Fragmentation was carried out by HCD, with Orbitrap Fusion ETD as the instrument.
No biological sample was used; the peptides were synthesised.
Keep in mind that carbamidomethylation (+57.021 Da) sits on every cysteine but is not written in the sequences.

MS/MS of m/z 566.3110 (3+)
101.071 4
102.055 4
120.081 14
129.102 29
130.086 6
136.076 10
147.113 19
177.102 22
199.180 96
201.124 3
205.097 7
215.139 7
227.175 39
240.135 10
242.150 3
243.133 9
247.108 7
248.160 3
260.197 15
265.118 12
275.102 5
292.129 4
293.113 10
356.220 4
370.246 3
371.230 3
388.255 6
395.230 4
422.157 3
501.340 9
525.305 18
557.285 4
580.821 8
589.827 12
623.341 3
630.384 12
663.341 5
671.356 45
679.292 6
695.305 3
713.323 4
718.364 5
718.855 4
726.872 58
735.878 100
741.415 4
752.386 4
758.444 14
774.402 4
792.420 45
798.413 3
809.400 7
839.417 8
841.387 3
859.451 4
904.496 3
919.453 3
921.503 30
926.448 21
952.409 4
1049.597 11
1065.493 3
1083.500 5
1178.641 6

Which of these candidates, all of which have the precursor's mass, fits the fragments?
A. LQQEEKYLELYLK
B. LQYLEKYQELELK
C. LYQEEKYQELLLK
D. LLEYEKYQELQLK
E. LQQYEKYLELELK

Answer: D, LLEYEKYQELQLK. b and y ions matched in the spectrum: 5 for A, 4 for B, 3 for C, 16 for D and 4 for E.

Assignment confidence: 0.99
What each peak is:
y11(2+) 735.878
a2 199.180
y11-18(2+) 726.872
y10(2+) 671.356
y12(2+) 792.420
b2 227.175
y7 921.503
y1-18 129.102
y1 147.113
y8(2+) 525.305
y2 260.197
y6 758.444
y9(2+) 589.827
EY-28 internal 265.118
y5 630.384
y8 1049.597
EY internal 293.113
imm Y 136.076
y4 501.340
LE internal 243.133
y9-18(2+) 580.821
LE-28 internal 215.139
y3 388.255
y1-17 130.086
y9 1178.641
EY-18 internal 275.102
b3 356.220
imm Q 101.071
YQ internal 292.129
y6-17 741.415
imm E 102.055
EYE internal 422.157
y3-17 371.230
y3-18 370.246
LQ internal 242.150